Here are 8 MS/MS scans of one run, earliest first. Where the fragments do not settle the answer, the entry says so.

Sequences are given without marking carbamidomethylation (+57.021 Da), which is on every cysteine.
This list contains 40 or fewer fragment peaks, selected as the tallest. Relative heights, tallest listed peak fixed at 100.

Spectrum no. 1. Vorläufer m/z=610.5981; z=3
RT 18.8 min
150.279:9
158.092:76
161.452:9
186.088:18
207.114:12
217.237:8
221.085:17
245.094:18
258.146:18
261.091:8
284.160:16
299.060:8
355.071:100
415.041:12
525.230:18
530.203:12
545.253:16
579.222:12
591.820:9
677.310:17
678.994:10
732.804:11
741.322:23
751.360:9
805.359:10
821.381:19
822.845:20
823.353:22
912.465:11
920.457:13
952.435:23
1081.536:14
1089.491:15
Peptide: NAYDNYHFQGSEEQK
Conf.: 0.90
Other contenders: none close
Peak assignments:
150.279:9 <?>
158.092:76 <a2>
161.452:9 <?>
186.088:18 <b2>
207.114:12 <?>
217.237:8 <?>
221.085:17 <?>
245.094:18 <?>
258.146:18 <y2-17>
261.091:8 <?>
284.160:16 <?>
299.060:8 <?>
355.071:100 <?>
415.041:12 <?>
525.230:18 <?>
530.203:12 <?>
545.253:16 <y9^2>
579.222:12 <?>
591.820:9 <?>
677.310:17 <y6>
678.994:10 <?>
732.804:11 <y12-17^2>
741.322:23 <y12^2>
751.360:9 <?>
805.359:10 <y7>
821.381:19 <?>
822.845:20 <y13^2>
823.353:22 <y13^2 iso1>
912.465:11 <?>
920.457:13 <?>
952.435:23 <y8>
1081.536:14 <?>
1089.491:15 <y9>

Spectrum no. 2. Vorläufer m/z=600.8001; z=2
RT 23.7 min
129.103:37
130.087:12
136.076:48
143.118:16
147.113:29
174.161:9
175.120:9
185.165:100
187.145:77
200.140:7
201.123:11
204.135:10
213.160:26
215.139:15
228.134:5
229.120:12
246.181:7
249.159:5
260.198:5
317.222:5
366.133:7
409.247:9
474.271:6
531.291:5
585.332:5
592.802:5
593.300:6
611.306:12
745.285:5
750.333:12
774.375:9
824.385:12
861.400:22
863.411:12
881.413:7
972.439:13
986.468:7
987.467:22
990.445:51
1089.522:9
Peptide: TLYDNNYLGK
Conf.: 0.90
Other contenders: none close
Peak assignments:
129.103:37 <y1-18>
130.087:12 <y1-17>
136.076:48 <Imm-Y>
143.118:16 <?>
147.113:29 <y1>
174.161:9 <?>
175.120:9 <?>
185.165:100 <?>
187.145:77 <a2>
200.140:7 <?>
201.123:11 <?>
204.135:10 <y2>
213.160:26 <?>
215.139:15 <b2>
228.134:5 <?>
229.120:12 <?>
246.181:7 <?>
249.159:5 <?>
260.198:5 <?>
317.222:5 <y3>
366.133:7 <?>
409.247:9 <?>
474.271:6 <?>
531.291:5 <?>
585.332:5 <?>
592.802:5 <?>
593.300:6 <?>
611.306:12 <?>
745.285:5 <?>
750.333:12 <?>
774.375:9 <?>
824.385:12 <?>
861.400:22 <?>
863.411:12 <?>
881.413:7 <?>
972.439:13 <?>
986.468:7 <y8>
987.467:22 <?>
990.445:51 <?>
1089.522:9 <?>

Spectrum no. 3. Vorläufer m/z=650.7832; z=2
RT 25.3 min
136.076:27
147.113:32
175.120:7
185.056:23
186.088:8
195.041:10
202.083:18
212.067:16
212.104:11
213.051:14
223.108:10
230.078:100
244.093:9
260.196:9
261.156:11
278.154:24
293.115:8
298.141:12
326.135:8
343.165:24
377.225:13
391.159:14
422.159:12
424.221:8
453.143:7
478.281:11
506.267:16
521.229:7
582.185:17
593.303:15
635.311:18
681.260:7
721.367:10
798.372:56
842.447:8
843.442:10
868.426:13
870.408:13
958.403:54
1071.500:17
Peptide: DNLCYEEVMK
Conf.: 0.99
Other contenders: none close
Peak assignments:
136.076:27 <Imm-Y>
147.113:32 <y1>
175.120:7 <?>
185.056:23 <?>
186.088:8 <?>
195.041:10 <?>
202.083:18 <a2>
212.067:16 <b2-18>
212.104:11 <?>
213.051:14 <b2-17>
223.108:10 <?>
230.078:100 <b2>
244.093:9 <?>
260.196:9 <?>
261.156:11 <?>
278.154:24 <y2>
293.115:8 <internal-YE>
298.141:12 <?>
326.135:8 <b3-17>
343.165:24 <b3>
377.225:13 <y3>
391.159:14 <?>
422.159:12 <internal-YEE>
424.221:8 <?>
453.143:7 <internal-CYE>
478.281:11 <?>
506.267:16 <y4>
521.229:7 <internal-YEEV>
582.185:17 <internal-CYEE>
593.303:15 <?>
635.311:18 <y5>
681.260:7 <?>
721.367:10 <?>
798.372:56 <y6>
842.447:8 <?>
843.442:10 <?>
868.426:13 <?>
870.408:13 <?>
958.403:54 <y7>
1071.500:17 <y8>

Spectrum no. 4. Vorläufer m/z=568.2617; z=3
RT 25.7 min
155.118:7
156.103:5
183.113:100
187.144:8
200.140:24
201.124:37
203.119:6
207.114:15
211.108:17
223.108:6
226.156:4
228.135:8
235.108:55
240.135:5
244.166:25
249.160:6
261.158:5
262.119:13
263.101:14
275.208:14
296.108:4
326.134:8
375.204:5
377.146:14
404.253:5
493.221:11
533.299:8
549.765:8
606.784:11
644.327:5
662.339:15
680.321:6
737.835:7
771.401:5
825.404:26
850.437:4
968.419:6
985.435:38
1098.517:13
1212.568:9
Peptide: EVDFNLCYEEEKK
Conf.: 0.99
Other contenders: none close
Peak assignments:
155.118:7 <?>
156.103:5 <?>
183.113:100 <?>
187.144:8 <?>
200.140:24 <internal-NL-28>
201.124:37 <a2>
203.119:6 <?>
207.114:15 <?>
211.108:17 <b2-18>
223.108:6 <?>
226.156:4 <?>
228.135:8 <internal-NL>
235.108:55 <?>
240.135:5 <?>
244.166:25 <?>
249.160:6 <?>
261.158:5 <?>
262.119:13 <internal-FN>
263.101:14 <?>
275.208:14 <y2>
296.108:4 <?>
326.134:8 <b3-18>
375.204:5 <internal-FNL>
377.146:14 <internal-DFN>
404.253:5 <y3>
493.221:11 <y7^2>
533.299:8 <y4>
549.765:8 <y8^2>
606.784:11 <y9^2>
644.327:5 <y5-18>
662.339:15 <y5>
680.321:6 <y10^2>
737.835:7 <y11^2>
771.401:5 <?>
825.404:26 <y6>
850.437:4 <?>
968.419:6 <?>
985.435:38 <y7>
1098.517:13 <y8>
1212.568:9 <y9>

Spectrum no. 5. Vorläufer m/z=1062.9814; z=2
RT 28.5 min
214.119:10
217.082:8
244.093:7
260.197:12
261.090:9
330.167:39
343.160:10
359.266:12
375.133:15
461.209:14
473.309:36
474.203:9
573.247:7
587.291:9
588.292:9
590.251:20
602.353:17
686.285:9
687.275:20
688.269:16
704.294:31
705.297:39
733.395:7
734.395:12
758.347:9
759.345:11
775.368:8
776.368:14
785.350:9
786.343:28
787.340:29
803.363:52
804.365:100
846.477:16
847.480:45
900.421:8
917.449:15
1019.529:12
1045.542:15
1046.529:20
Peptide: NPGNSYYVVDSVYNNEYK
Conf.: 0.60
Other contenders: another sequence or form, 0.40
Peak assignments: -

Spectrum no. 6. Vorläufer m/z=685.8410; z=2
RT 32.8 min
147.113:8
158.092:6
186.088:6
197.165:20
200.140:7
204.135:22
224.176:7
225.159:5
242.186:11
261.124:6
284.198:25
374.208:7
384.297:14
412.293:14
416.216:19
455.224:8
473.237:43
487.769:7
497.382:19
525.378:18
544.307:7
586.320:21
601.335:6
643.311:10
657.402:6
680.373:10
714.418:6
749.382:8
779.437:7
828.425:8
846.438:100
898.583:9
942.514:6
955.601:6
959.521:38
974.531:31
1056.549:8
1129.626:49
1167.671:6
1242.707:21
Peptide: NAENYVSTIFGR
Conf.: 0.90
Other contenders: none close
Peak assignments:
147.113:8 <?>
158.092:6 <a2>
186.088:6 <b2>
197.165:20 <?>
200.140:7 <?>
204.135:22 <?>
224.176:7 <?>
225.159:5 <?>
242.186:11 <?>
261.124:6 <?>
284.198:25 <?>
374.208:7 <?>
384.297:14 <?>
412.293:14 <?>
416.216:19 <?>
455.224:8 <?>
473.237:43 <?>
487.769:7 <?>
497.382:19 <?>
525.378:18 <?>
544.307:7 <?>
586.320:21 <?>
601.335:6 <?>
643.311:10 <?>
657.402:6 <?>
680.373:10 <y6>
714.418:6 <?>
749.382:8 <?>
779.437:7 <y7>
828.425:8 <?>
846.438:100 <?>
898.583:9 <?>
942.514:6 <y8>
955.601:6 <?>
959.521:38 <?>
974.531:31 <?>
1056.549:8 <y9>
1129.626:49 <?>
1167.671:6 <?>
1242.707:21 <?>
Looks chimeric with: KLGILPYLGPDGK/2 at m/z 685.91, with y1 at 147.113; y2 at 204.135; b2 at 242.186; b4 at 412.293; y4 at 416.216; y5 at 473.237; b5 at 525.378; y6 at 586.320; y7 at 749.382; y8 at 846.438; b8 at 898.583; b9 at 955.601; y9 at 959.521; y11 at 1129.626; y12 at 1242.707

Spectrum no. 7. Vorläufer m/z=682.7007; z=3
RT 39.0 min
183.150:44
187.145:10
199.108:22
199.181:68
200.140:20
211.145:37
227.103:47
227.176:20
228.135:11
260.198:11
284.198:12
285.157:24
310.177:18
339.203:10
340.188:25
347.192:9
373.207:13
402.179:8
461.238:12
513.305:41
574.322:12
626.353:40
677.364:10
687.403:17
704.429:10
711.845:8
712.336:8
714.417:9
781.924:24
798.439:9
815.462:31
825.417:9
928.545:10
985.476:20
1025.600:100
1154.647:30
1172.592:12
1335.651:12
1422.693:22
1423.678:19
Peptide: LIGINLSYDDLDKYIYK
Conf.: 0.99
Other contenders: none close
Peak assignments:
183.150:44 <?>
187.145:10 <?>
199.108:22 <?>
199.181:68 <a2>
200.140:20 <?>
211.145:37 <?>
227.103:47 <?>
227.176:20 <b2>
228.135:11 <?>
260.198:11 <?>
284.198:12 <b3>
285.157:24 <y4-17^2>
310.177:18 <y2>
339.203:10 <?>
340.188:25 <?>
347.192:9 <?>
373.207:13 <?>
402.179:8 <?>
461.238:12 <?>
513.305:41 <?>
574.322:12 <?>
626.353:40 <?>
677.364:10 <?>
687.403:17 <?>
704.429:10 <?>
711.845:8 <y11^2>
712.336:8 <?>
714.417:9 <y5>
781.924:24 <?>
798.439:9 <?>
815.462:31 <?>
825.417:9 <y13^2>
928.545:10 <?>
985.476:20 <?>
1025.600:100 <?>
1154.647:30 <?>
1172.592:12 <y9>
1335.651:12 <y10>
1422.693:22 <y11>
1423.678:19 <?>

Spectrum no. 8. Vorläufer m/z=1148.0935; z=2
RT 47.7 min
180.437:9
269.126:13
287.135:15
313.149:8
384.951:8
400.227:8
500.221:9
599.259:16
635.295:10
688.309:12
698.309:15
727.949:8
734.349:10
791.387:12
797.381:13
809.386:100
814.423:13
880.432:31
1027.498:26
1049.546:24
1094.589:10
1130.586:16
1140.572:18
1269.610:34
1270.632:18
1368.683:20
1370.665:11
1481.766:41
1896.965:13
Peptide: ATNLSNNVLVEIFAPLCEYK
Conf.: 0.90
Other contenders: none close
Peak assignments:
180.437:9 <?>
269.126:13 <b3-18>
287.135:15 <b3>
313.149:8 <?>
384.951:8 <?>
400.227:8 <?>
500.221:9 <internal-PLCE>
599.259:16 <y4>
635.295:10 <?>
688.309:12 <?>
698.309:15 <b7-17>
727.949:8 <?>
734.349:10 <?>
791.387:12 <y6-18>
797.381:13 <b8-17>
809.386:100 <y6>
814.423:13 <?>
880.432:31 <y7>
1027.498:26 <y8>
1049.546:24 <?>
1094.589:10 <?>
1130.586:16 <?>
1140.572:18 <y9>
1269.610:34 <y10>
1270.632:18 <?>
1368.683:20 <y11>
1370.665:11 <?>
1481.766:41 <y12>
1896.965:13 <?>

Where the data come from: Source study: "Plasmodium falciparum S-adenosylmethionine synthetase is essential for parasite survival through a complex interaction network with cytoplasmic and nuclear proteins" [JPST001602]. Sample conditions: organism: Plasmodium falciparum; strain: NF54; extract: streptavidin pull-down of biotinylated proteins; method: nanoLC-MS/MS Orbitrap Exploris 480 DDA positive mode. Enzyme: trypsin. Fragmentation was done with HCD.